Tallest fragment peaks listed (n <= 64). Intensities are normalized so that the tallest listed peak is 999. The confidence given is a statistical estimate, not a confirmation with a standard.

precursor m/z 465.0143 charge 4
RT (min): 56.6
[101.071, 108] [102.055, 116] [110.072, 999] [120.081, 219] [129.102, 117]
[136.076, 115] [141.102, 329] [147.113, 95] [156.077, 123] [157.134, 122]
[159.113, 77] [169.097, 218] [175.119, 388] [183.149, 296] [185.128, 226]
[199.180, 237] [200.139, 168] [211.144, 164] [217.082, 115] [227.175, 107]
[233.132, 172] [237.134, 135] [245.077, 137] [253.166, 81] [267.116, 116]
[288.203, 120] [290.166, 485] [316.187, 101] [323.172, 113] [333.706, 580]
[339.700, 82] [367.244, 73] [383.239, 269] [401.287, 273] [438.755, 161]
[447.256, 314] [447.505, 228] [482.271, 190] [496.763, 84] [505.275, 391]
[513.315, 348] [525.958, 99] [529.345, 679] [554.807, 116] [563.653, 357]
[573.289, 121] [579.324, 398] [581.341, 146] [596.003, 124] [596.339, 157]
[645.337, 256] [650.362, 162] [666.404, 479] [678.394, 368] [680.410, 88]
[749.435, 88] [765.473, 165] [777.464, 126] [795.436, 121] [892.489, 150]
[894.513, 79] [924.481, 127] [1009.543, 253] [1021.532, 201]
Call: APIRPDVVN[Deamidated]EVHQLLR
Confidence: 0.99
Other possibilities: none
Molecular formula: C82H137N25O24
Precursor mass error: +0.7 ppm
Share of listed intensity explained: 70%
Neutral mass: 1856.028 Da
Order not fixed by the main ion series: R4-D6
Fragment assignments: 175.12 -> y1; 288.20 -> y2; 401.29 -> y3; 529.35 -> y4; 666.40 -> y5; 333.71 -> y5^2+; 765.47 -> y6; 383.24 -> y6^2+; 894.51 -> y7; 1009.54 -> y8; 505.28 -> y8^2+; 554.81 -> y9^2+; 525.96 -> y13^3+; 563.65 -> y14^3+; 596.00 -> y15^3+; 447.26 -> y15^4+; 169.10 -> b2; 650.36 -> b6; 749.44 -> b7; 482.27 -> b9^2+; 438.76 -> y7-H2O^2+; 496.76 -> y8-NH3^2+; 141.10 -> a2; 183.15 -> internal PI-CO; 199.18 -> internal LL-CO; 211.14 -> internal PI; 217.08 -> internal N[Deamidated]E-CO; 227.18 -> internal LL; 237.13 -> internal VH; 245.08 -> internal N[Deamidated]E; 367.24 -> internal PIR; 579.32 -> internal PIRPD; 678.39 -> internal PIRPDV; 101.07 -> immonium Q; 102.06 -> immonium E; 110.07 -> immonium H; 447.51 -> y15^4+ isotope; 596.34 -> y15^3+ isotope

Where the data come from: Species of origin: Drosophila melanogaster. Digestion was done with trypsin. Fragmentation by HCD; spectra measured on Q Exactive.